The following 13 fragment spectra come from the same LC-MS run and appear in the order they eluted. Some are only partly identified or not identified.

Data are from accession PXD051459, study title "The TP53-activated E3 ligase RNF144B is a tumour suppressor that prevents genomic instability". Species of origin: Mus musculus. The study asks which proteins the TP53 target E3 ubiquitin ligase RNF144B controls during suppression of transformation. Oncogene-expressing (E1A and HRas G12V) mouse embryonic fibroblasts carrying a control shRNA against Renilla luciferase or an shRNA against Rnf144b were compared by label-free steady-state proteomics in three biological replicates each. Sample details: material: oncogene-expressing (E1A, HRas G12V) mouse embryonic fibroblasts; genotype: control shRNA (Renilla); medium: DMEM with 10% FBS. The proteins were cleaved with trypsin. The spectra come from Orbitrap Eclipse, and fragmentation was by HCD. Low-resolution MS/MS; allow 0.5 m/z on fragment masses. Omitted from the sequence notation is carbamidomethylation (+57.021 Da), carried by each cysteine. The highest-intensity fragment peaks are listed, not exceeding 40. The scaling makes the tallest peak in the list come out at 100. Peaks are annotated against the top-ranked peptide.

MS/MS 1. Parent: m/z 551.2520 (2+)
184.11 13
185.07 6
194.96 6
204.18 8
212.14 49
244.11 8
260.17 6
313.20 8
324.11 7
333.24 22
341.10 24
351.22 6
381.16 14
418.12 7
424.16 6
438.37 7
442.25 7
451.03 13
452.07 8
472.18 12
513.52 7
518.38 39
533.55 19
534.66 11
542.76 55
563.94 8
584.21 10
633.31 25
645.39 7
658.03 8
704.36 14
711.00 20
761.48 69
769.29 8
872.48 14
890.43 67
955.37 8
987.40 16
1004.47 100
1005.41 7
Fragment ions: 1004.47 (y9) | 761.48 (y7) | 890.43 (y8) | 212.14 (b2) | 518.38 (y4) | 633.31 (y5) | 341.10 (b3) | 333.24 (y2) | 987.40 (y9-NH3) | 704.36 (y6) | 381.16 (b4-NH3) | 872.48 (y8-H2O) | 184.11 (a2) | 584.21 (b6) | 313.20 (a3) | 769.29 (b8) | 955.37 (b9) | 1005.41 (y9 iso1) | 324.11 (b3-NH3) | 194.96 (b2-NH3)
Leading candidate: PNEGADGQWK [99%]
Mods: none
Calculated monoisotopic mass: 1100.4887 Da
Matched intensity: 69%
Neutral mass: 1100.489 Da

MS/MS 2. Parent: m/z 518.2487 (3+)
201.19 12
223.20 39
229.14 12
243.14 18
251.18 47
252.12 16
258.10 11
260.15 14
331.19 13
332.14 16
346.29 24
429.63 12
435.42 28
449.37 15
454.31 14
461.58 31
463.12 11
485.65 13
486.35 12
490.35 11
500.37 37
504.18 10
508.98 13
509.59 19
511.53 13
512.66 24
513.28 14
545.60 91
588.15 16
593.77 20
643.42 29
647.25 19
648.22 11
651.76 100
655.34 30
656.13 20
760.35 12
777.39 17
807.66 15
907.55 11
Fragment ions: 651.76 (y12^2) | 545.60 (y10^2) | 251.18 (b2) | 223.20 (a2) | 461.58 (y5) | 655.34 (y7) | 346.29 (y4) | 449.37 (b7^2) | 463.12 (b4)
Leading candidate: HLPDYRDPPDGGGR selected as M+1 [60%]
Neutral mass: 1551.724 Da (M+1 peak)

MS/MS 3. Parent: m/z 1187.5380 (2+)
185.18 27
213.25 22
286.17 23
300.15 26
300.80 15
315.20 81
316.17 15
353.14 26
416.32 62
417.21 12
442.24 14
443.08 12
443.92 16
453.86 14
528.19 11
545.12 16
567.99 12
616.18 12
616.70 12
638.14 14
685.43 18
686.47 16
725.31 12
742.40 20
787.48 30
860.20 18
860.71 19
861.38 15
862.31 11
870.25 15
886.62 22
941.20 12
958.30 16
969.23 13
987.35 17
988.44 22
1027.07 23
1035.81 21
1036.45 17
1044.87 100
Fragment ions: 1044.87 (y21^2) | 315.20 (y3) | 416.32 (y4) | 185.18 (b2) | 286.17 (b3) | 988.44 (y9) | 860.20 (y8) | 545.12 (y5) | 958.30 (b11) | 725.31 (b8-H2O) | 417.21 (y4 iso1) | 616.18 (y6) | 528.19 (y5-NH3)
Leading candidate: ALTPDSASSGANPESQEDAETPAK selected as M+1 [90%]
Mods: none
Calculated monoisotopic mass: 2372.0616 Da
Matched intensity: 47%
Neutral mass: 2373.061 Da (M+1 peak)

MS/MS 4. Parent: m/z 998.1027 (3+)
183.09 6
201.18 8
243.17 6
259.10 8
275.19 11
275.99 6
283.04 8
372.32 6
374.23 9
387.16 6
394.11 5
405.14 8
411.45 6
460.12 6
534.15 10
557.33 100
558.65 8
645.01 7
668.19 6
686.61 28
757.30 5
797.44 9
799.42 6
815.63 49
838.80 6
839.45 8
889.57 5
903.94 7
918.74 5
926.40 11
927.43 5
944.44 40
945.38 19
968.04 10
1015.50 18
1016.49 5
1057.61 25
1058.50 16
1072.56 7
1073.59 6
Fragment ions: 557.33 (y6) | 815.63 (y8) | 944.44 (y9) | 1057.61 (y10) | 945.38 (y9 iso1) | 1015.50 (b9) | 1058.50 (y10 iso1) | 275.19 (y3) | 926.40 (y9-H2O) | 968.04 (b16^2) | 797.44 (y8-H2O) | 201.18 (b2) | 183.09 (b2-H2O) | 387.16 (b4) | 838.80 (b14^2) | 1016.49 (b9 iso1)
Leading candidate: VTEGTIREEQEECDEELEEEPGQGAK selected as M+1 [75%]; VTEGTIREEQ[+0.9840]EECDEELEEEPGQGAK [10%]
Neutral mass: 2991.286 Da (M+1 peak)

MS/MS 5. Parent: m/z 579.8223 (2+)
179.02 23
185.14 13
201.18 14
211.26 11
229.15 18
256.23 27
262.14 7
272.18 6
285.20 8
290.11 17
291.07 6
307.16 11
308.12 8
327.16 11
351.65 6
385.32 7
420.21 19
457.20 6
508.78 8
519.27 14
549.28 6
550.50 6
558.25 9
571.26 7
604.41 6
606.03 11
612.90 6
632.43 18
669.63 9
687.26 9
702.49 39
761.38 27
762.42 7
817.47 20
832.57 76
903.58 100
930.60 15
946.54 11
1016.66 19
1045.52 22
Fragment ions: 903.58 (y9) | 832.57 (y8) | 256.23 (b3) | 761.38 (y7) | 420.21 (y4) | 1016.66 (y10) | 632.43 (y6) | 519.27 (y5) | 327.16 (b4) | 508.78 (y10^2) | 762.42 (y7 iso1) | 262.14 (y2)
Leading candidate: AAIAAELVSADK [99%]
Mods: none
Calculated monoisotopic mass: 1157.6292 Da
Matched intensity: 50%
Neutral mass: 1157.630 Da

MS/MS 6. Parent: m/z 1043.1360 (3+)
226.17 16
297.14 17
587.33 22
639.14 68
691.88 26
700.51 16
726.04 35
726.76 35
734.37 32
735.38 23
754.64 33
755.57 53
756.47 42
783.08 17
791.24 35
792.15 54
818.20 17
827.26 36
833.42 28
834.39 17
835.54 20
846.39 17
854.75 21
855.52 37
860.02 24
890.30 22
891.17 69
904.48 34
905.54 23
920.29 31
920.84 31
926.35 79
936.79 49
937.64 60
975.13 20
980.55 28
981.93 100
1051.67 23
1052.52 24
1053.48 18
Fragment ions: 926.35 (b17^2) | 791.24 (b14^2) | 734.37 (y6) | 833.42 (y7) | 980.55 (y8) | 1051.67 (y9) | 890.30 (b16^2) | 587.33 (y5) | 854.75 (b15^2) | 834.39 (y7 iso1)
Leading candidate: TPHGTSEEGHCEEEQAAPQAFVFGQNLR selected as M+1 [75%]
Neutral mass: 3126.386 Da (M+1 peak)

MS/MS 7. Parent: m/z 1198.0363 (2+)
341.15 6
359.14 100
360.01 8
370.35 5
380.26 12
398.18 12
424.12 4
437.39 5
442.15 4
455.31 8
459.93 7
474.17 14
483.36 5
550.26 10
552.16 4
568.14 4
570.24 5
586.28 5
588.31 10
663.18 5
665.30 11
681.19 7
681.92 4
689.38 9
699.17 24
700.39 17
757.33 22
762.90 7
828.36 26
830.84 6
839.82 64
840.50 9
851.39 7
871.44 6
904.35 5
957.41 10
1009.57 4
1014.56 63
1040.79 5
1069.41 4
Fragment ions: 359.14 (y3) | 839.82 (y17^2) | 1014.56 (y10) | 828.36 (y8) | 699.17 (b8-H2O) | 757.33 (y7) | 474.17 (y4) | 398.18 (b5-H2O) | 588.31 (b7) | 957.41 (y9) | 689.38 (a8) | 455.31 (b6-H2O) | 360.01 (y3 iso1) | 762.90 (y15^2) | 871.44 (b10) | 341.15 (y3-H2O) | 904.35 (y18^2) | 586.28 (y5-NH3) | 570.24 (b7-H2O) | 1069.41 (y22^2)
Leading candidate: SGIGTGDEPGPQGLN[+0.9840]GEAGPEDPSR [98%]
Mods: deamidation on N15
Calculated monoisotopic mass: 2394.0571 Da
Matched intensity: 75%
Neutral mass: 2394.058 Da

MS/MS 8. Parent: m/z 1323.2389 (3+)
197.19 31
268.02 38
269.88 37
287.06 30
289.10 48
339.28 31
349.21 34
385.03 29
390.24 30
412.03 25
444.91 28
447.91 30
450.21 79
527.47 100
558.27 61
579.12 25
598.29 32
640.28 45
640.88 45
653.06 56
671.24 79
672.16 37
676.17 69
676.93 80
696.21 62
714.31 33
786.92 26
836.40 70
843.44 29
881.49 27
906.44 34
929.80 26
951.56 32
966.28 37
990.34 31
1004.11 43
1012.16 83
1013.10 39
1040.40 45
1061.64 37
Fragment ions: 1012.16 (b18^2) | 450.21 (y4) | 836.40 (y7) | 676.17 (y6) | 349.21 (y3) | 447.91 (b4) | 843.44 (b8-H2O) | 579.12 (y5)
Leading candidate: EGTCQLGDQCCYSHSPAAPVASGDIPIEECPETTTK selected as M+2 [60%]
Neutral mass: 3966.695 Da (M+2 peak)

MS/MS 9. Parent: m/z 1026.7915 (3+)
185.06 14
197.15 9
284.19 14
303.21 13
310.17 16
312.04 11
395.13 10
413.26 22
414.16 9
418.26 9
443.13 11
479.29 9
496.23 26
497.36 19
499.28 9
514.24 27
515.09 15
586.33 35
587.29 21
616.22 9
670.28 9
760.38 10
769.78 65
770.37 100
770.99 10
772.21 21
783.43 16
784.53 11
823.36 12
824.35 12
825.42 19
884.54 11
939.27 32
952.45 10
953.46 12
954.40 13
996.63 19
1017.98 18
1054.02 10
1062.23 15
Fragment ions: 939.27 (y17^2) | 772.21 (y6) | 996.63 (y18^2) | 825.42 (y14^2) | 783.43 (b16-H2O^2) | 1062.23 (y19^2) | 303.21 (y2) | 954.40 (y26^3) | 884.54 (b18-H2O^2) | 760.38 (b7) | 418.26 (y3 or b4)
Leading candidate: MSAQENVPVMN[+0.9840]GVAGPDSEDYNPWADRK [80%]; MSAQENVPVMNGVAGPDSEDYN[+0.9840]PWADRK [5%]
Neutral mass: 3077.353 Da

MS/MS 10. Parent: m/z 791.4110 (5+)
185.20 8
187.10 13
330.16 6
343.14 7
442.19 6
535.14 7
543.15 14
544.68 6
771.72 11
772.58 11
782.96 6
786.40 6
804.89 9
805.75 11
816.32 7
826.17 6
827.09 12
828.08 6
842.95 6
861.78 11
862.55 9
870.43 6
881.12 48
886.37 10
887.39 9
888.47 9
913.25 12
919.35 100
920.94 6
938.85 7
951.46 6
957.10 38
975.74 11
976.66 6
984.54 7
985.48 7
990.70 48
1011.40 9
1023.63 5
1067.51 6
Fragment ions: 543.15 (y10^2) | 975.74 (y18^2) | 861.78 (y24^3) | 771.72 (y21^3 or b16^2) | 886.37 (b9) | 804.89 (y22^3) | 1011.40 (y19^2) | 185.20 (b2) | 985.48 (b10) | 442.19 (y4) | 870.43 (y8-H2O)
Leading candidate: AISNNEADAVTLDGGLVYEAGLKPNN[+0.9840]LKPVVAEFHGTK [25%]; AISNNEADAVTLDGGLVYEAGLKPN[+0.9840]NLKPVVAEFHGTK [20%]; AISN[+0.9840]NEADAVTLDGGLVYEAGLKPNNLKPVVAEFHGTK [15%]; AISNN[+0.9840]EADAVTLDGGLVYEAGLKPNNLKPVVAEFHGTK [15%]
Neutral mass: 3952.019 Da

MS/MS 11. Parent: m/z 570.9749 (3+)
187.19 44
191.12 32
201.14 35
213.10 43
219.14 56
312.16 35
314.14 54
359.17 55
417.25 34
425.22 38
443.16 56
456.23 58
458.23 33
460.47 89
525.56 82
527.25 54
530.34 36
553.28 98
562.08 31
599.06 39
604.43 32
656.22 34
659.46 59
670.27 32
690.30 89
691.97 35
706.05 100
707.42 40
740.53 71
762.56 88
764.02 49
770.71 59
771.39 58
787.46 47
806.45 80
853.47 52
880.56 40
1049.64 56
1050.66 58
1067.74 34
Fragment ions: 806.45 (y15^2) | 456.23 (y4) | 527.25 (y5) | 187.19 (b2) | 312.16 (y2) | 656.22 (y12^2)
Leading candidate: VSLTLADLEQ[+0.9840]LAGSHR [50%]; VSLTLADLEQLAGSHR selected as M+1 [30%]
Neutral mass: 1709.903 Da

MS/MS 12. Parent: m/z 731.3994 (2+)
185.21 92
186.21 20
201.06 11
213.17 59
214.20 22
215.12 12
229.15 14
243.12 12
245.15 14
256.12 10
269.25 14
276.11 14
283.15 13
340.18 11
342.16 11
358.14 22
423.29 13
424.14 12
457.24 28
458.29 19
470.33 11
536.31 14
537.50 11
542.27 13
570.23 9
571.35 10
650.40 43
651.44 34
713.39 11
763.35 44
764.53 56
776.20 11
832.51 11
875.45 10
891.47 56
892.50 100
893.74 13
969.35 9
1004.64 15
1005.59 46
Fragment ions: 892.50 (y7) | 185.21 (a2) | 213.17 (b2) | 764.53 (y6) | 1005.59 (y8) | 457.24 (b4) | 276.11 (y2) | 536.31 (y4) | 542.27 (a5) | 423.29 (y3) | 342.16 (b3) | 875.45 (y7-NH3) | 570.23 (b5)
Leading candidate: VLEDIQLN[+0.9840]LFTR [80%]; VLEDIQ[+0.9840]LNLFTR [20%]
Neutral mass: 1460.784 Da

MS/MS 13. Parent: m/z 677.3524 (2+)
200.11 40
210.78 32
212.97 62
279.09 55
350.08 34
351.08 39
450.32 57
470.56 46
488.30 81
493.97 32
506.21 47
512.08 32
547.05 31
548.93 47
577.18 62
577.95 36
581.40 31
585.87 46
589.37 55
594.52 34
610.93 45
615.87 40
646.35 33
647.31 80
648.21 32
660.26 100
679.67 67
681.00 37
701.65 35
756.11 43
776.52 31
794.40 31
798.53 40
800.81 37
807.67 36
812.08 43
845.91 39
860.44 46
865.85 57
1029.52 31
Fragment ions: no assignments
Leading candidate: no confident match
Neutral mass: 1352.690 Da